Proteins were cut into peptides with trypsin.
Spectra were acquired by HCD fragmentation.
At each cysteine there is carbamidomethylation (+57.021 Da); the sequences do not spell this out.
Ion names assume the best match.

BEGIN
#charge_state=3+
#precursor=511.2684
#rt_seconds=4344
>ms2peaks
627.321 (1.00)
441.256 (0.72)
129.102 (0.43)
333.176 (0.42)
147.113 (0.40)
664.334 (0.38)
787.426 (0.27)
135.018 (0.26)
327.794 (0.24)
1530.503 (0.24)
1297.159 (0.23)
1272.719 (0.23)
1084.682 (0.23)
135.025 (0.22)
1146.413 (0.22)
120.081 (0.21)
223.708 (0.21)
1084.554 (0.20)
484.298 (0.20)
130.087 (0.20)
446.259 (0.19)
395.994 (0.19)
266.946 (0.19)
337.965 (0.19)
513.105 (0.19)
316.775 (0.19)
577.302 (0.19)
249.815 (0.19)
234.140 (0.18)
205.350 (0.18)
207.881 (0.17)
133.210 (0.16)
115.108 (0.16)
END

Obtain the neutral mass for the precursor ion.
1530.783 Da. Working: subtract the proton mass 1.00728 from the m/z, then multiply by 3.

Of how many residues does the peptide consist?
The peptide is 14 residues long.

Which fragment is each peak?
b6 = 627.321, b4 = 441.256, y1-18 = 129.102, y3 = 333.176, y1 = 147.113, y6 = 664.334, y1-17 = 130.087, y4 = 446.259, y5 = 577.302

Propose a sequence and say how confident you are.
RGLNADQLSMLGEK
Chance of being right: 99%

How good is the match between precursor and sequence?
A theoretical m/z of 511.2681 puts the error at +0.6 ppm.